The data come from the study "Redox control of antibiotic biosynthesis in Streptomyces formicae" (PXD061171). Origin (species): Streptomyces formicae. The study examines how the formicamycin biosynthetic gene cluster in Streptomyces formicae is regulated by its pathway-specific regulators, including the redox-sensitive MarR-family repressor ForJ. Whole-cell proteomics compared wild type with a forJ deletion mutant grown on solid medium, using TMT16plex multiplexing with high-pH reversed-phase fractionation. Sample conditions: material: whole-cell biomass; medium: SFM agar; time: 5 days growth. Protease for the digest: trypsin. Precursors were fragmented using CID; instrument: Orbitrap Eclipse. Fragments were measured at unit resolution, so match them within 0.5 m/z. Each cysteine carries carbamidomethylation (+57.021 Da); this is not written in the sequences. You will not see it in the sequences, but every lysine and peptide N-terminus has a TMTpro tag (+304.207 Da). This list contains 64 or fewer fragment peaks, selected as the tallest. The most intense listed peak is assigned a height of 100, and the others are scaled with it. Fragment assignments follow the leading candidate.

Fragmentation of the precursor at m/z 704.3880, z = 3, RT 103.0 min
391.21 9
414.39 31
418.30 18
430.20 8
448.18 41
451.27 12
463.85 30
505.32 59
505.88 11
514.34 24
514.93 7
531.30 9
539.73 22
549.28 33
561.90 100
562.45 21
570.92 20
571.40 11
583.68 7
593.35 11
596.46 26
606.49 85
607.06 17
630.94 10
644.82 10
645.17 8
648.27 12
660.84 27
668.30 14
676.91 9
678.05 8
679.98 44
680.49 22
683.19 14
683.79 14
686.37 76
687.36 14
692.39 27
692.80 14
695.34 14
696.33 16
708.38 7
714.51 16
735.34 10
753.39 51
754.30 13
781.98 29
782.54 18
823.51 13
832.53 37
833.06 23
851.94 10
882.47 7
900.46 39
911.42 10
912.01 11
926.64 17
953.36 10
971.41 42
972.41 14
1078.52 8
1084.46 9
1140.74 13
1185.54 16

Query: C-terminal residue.
R, arginine.

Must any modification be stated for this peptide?
Yes. To report: oxidation on M10.

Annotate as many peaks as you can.
391.21 = y3 | 448.18 = y4 | 549.28 = y5 | 696.33 = y6 | 753.39 = y7 | 900.46 = y8 | 971.41 = y9 | 1084.46 = y10 | 1185.54 = y11 | 593.35 = y11++ | 418.30 = b1 | 714.51 = b4 | 414.39 = b5++ | 926.64 = b6 | 1140.74 = b8 | 570.92 = b8++ | 606.49 = b9++ | 679.98 = b10++ | 708.38 = b11++ | 781.98 = b12++ | 832.53 = b13++ | 912.01 = b15++ | 430.20 = y4-H2O | 531.30 = y5-H2O | 735.34 = y7-H2O | 882.47 = y8-H2O | 561.90 = b8-H2O++ | 823.51 = b13-H2O++ | 851.94 = b14-H2O++ | 754.30 = y7 M+1 | 972.41 = y9 M+1

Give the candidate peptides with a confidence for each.
- IPAQLVTLAM(+15.99)GFTGTDR - 0.99

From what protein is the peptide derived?
Glutamate synthase [NADPH] small chain (KY5_2000c, A0A291Q648), residues 389 to 405.